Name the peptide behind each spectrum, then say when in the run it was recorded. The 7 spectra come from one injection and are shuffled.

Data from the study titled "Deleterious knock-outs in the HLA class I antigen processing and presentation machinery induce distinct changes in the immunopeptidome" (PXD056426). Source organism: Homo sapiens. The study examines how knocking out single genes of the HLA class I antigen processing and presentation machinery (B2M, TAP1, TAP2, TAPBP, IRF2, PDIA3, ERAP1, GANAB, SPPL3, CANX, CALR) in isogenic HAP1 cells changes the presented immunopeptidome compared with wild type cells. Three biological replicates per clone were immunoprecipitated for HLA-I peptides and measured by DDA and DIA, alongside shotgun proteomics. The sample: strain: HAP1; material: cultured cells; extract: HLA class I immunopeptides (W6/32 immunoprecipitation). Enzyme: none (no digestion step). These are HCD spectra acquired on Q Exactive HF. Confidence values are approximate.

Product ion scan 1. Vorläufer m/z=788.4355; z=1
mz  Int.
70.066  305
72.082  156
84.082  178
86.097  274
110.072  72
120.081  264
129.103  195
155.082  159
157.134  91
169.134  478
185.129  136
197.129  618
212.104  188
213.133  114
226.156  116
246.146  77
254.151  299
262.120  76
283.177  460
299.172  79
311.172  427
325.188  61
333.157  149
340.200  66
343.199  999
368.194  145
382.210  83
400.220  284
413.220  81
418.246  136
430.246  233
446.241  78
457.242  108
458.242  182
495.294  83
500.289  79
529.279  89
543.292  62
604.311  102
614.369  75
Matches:
1. ALFGGPVGA, probability 98%
Labelled peaks:
343.199 → y4
311.172 → GGPV internal
70.066 → immonium P
254.151 → GPV internal
400.220 → y5
86.097 → immonium L/I
120.081 → immonium F
212.104 → GGP internal
72.082 → immonium V
185.129 → b2
418.246 → a5
457.242 → y6
604.311 → y7
157.134 → a2
446.241 → b5
246.146 → y3
262.120 → FGG internal
543.292 → b6
325.188 → y4-H2O
RT: 84.0 min

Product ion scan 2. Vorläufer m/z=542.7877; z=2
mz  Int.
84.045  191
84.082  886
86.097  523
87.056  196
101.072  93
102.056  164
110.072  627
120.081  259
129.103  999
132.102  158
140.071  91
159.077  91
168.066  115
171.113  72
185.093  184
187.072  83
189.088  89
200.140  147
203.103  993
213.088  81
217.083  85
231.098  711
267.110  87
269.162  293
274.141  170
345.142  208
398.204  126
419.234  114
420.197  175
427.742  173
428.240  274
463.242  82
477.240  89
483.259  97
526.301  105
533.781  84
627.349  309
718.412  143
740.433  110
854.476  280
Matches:
1. TENLTKEHL, probability 99%
Labelled peaks:
203.103 → a2
84.082 → immonium K-NH3
231.098 → b2
110.072 → immonium H
86.097 → immonium L/I
627.349 → y5
269.162 → y2
854.476 → y7
345.142 → b3
87.056 → immonium N
84.045 → immonium E-H2O
427.742 → y7++
102.056 → immonium E
132.102 → y1
398.204 → y3
740.433 → y6
526.301 → y4
483.259 → y8-H2O++
477.240 → b8++
267.110 → EH internal
533.781 → parent-H2O++
213.088 → b2-H2O
RT: 34.8 min

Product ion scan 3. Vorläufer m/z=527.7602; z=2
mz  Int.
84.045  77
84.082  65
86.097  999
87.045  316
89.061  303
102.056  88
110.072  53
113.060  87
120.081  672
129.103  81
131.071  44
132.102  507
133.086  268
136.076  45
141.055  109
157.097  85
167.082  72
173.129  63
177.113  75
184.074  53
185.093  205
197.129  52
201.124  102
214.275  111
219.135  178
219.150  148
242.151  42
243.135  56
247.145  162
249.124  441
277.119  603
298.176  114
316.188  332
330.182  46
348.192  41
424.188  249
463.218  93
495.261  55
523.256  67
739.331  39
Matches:
1. FEFVTDPSI, probability 98%
Labelled peaks:
86.097 → immonium L/I
120.081 → immonium F
277.119 → b2
132.102 → y1
249.124 → a2
316.188 → y3
424.188 → b3
185.093 → PS internal
219.135 → y2
247.145 → FV internal
219.150 → FV-CO internal
298.176 → y3-H2O
201.124 → y2-H2O
463.218 → FVTD internal
102.056 → immonium E
157.097 → PS-CO internal
84.045 → immonium E-H2O
167.082 → PS-H2O internal
523.256 → b4
495.261 → a4
330.182 → FVT-H2O internal
348.192 → FVT internal
739.331 → b6
RT: 104.2 min

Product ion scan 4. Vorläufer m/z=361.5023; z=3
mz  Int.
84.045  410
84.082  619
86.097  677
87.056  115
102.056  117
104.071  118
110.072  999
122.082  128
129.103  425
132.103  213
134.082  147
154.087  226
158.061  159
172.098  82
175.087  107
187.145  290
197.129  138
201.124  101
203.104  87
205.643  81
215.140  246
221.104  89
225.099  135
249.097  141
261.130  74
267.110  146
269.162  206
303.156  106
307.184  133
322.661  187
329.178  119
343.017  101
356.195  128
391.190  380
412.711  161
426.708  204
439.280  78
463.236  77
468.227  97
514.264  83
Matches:
1. TEHNSGTSHL, probability 99%
Labelled peaks:
110.072 → immonium H
86.097 → immonium L/I
84.045 → immonium E-H2O
132.103 → y1
269.162 → y2
426.708 → y8++
356.195 → y3
102.056 → immonium E
87.056 → immonium N
203.104 → a2
514.264 → y5
RT: 11.9 min

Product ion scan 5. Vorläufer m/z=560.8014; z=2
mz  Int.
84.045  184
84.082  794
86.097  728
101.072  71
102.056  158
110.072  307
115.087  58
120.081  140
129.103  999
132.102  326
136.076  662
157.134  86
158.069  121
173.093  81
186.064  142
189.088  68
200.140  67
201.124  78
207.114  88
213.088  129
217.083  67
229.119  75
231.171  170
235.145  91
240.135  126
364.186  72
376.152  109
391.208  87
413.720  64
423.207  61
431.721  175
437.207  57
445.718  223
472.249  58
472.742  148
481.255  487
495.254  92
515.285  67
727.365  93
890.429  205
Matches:
1. KEKEPDYVL, probability 99%
Labelled peaks:
84.082 → immonium K-NH3
86.097 → immonium L/I
136.076 → immonium Y
132.102 → y1
445.718 → b7++
890.429 → b7
84.045 → immonium E-H2O
231.171 → y2
102.056 → immonium E
240.135 → b2-H2O
376.152 → PDY internal
727.365 → b6
495.254 → b8++
364.186 → b6++
515.285 → b4
437.207 → b7-NH3++
RT: 45.5 min

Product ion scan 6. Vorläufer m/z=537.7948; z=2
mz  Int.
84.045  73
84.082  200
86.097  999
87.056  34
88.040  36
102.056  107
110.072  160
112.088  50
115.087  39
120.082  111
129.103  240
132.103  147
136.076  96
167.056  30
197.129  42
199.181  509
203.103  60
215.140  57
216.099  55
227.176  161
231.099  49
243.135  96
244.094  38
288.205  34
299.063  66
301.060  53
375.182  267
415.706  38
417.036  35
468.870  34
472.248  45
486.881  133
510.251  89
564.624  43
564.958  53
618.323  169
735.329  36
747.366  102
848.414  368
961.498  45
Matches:
1. LLTESNERL, probability 99%
Labelled peaks:
86.097 → immonium L/I
199.181 → a2
848.414 → y7
618.323 → y5
227.176 → b2
132.103 → y1
102.056 → immonium E
747.366 → y6
84.045 → immonium E-H2O
203.103 → TE-CO internal
215.140 → LT internal
216.099 → NE-CO internal
112.088 → immonium R-NH3
231.099 → TE internal
961.498 → y8
472.248 → b8++
197.129 → LT-H2O internal
415.706 → y7-H2O++
244.094 → NE internal
87.056 → immonium N
288.205 → y2
RT: 52.2 min

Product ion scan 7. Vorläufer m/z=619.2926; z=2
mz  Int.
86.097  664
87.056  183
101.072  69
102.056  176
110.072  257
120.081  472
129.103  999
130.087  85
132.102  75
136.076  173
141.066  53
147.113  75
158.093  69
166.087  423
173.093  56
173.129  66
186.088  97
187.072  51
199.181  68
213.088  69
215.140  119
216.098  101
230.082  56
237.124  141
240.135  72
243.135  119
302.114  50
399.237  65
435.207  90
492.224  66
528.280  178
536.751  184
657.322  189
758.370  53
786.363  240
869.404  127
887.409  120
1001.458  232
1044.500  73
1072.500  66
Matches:
1. RELEEETNAF, probability 99%
Labelled peaks:
86.097 → immonium L/I
120.081 → immonium F
166.087 → y1
786.363 → b6
1001.458 → b8
657.322 → b5
536.751 → b9++
87.056 → immonium N
528.280 → b4
102.056 → immonium E
237.124 → y2
869.404 → b7-H2O
887.409 → b7
215.140 → EL-CO internal
243.135 → EL internal
216.098 → TN internal
186.088 → NA internal
435.207 → b7-H2O++
1044.500 → a9
158.093 → NA-CO internal
1072.500 → b9
492.224 → b8-H2O++
399.237 → b3
758.370 → a6
RT: 51.7 min